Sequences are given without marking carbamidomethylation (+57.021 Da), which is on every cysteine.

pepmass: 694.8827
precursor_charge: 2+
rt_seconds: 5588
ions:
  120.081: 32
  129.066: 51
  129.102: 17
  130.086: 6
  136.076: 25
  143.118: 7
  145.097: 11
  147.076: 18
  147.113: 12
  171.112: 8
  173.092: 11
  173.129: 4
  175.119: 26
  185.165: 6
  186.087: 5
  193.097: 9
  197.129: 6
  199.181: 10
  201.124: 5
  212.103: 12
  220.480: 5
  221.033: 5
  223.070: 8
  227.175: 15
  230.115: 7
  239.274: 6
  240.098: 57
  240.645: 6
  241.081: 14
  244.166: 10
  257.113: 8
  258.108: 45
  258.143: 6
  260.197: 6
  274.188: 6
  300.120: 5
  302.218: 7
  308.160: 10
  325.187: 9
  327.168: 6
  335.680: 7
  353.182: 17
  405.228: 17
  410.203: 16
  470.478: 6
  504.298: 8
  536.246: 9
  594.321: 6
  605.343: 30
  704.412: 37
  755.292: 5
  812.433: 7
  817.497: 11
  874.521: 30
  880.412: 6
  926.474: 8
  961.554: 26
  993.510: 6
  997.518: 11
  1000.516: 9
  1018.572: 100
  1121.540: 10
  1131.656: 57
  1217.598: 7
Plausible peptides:
  EQIGSGLVTVMVR - almost certain, 99%
Mods: none | Formula: C59H105N17O19S | Explained intensity: 55% | Backbone bonds with an ion: 11 of 12 | Precursor neutral mass: 1387.751 Da | Stretches of unproven order: E1-Q2
Peak assignments: y10 = 1018.572; b2-H2O = 240.098; y11 = 1131.656; b2 = 258.108; y6 = 704.412; y5 = 605.343; y8 = 874.521; y1 = 175.119; y9 = 961.554; y3 = 405.228; b3-H2O = 353.182; b4-H2O = 410.203; b2-NH3 = 241.081; y7 = 817.497; y4 = 504.298; int(IG) = 171.112; a2 = 230.115; int(IG-CO) = 143.118; int(IGS) = 258.143; y2 = 274.188; int(VT) = 201.124; int(VT-CO) = 173.129

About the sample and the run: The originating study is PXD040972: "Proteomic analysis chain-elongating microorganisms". Sample conditions: organism: Clostridium kluyveri-dominated enrichment culture; material: cell pellet; medium: mineral medium. enzyme=trypsin. MS2 spectra: HCD, acquired on Q Exactive.